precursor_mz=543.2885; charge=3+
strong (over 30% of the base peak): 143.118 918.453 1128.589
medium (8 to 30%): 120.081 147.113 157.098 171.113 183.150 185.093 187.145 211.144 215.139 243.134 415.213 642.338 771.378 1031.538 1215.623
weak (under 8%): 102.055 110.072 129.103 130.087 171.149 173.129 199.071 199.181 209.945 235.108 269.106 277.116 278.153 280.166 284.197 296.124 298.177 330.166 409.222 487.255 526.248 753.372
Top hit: GIIESPLFEVQHMK (very strong, 99%)
Formula: C74H118N18O21S
Theoretical neutral mass: 1626.8440 Da
Error: -0.2 ppm
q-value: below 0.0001
Protein match: Probable D-serine dehydratase (dsdA, P54555)
Residues: 74-87
Protein's organism: Bacillus subtilis
Observed mass: 1626.844 Da
Ion assignments: 102.055: immonium E | 110.072: immonium H | 120.081: immonium F | 129.103: y(1)-H2O | 130.087: y(1)-NH3 | 143.118: a(2) | 147.113: y(1) | 157.098: internal-SP-CO | 171.113: b(2) | 183.150: internal-PL-CO | 185.093: internal-SP | 211.144: internal-PL | 215.139: internal-IE-CO | 243.134: internal-IE | 269.106: internal-HM | 278.153: y(2) | 280.166: internal-SPL-H2O | 284.197: b(3) | 298.177: internal-SPL | 330.166: internal-IES | 415.213: y(3) | 487.255: internal-PLFE | 526.248: y(4)-NH3 | 642.338: y(5) | 753.372: y(6)-H2O | 771.378: y(6) | 918.453: y(7) | 1031.538: y(8) | 1128.589: y(9) | 1215.623: y(10)

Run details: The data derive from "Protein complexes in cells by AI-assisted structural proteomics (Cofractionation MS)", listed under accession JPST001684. Organism: Bacillus subtilis subsp. subtilis str. 168. Conditions of this sample: strain: 168. The digest was prepared with trypsin. Acquisition instrument: Q Exactive.